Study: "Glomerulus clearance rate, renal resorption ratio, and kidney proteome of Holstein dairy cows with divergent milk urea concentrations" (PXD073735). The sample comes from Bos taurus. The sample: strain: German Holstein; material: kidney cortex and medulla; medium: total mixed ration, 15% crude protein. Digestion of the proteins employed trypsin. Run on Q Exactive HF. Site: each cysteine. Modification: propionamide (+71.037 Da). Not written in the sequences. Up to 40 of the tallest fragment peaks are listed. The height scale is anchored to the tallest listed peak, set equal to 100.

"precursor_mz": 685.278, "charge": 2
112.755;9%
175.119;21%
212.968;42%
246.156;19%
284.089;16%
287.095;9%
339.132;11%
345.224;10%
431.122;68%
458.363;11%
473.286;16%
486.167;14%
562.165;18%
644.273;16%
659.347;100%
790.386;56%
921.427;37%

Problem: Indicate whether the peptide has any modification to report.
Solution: Yes. Mods: oxidation on M4.

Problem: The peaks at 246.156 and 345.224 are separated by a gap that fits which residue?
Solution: Delta = 99.068; match: valine (V) (residue mass 99.068).

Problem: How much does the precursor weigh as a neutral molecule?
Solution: By the relation M = (m/z − 1.00728) × 2, M is 1368.541 Da.

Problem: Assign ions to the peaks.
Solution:
175.119,y1
246.156,y2
284.089,b3-H2O
345.224,y3
431.122,b4-H2O
473.286,y4
562.165,b5-H2O
659.347,y6
790.386,y7
921.427,y8

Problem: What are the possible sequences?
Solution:
* EGDM[Oxidation]MMGEQVAR - firm, 99%

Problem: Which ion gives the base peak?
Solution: The peak at m/z 659.347 is y6: the last 6 residues (GEQVAR), charge 1+.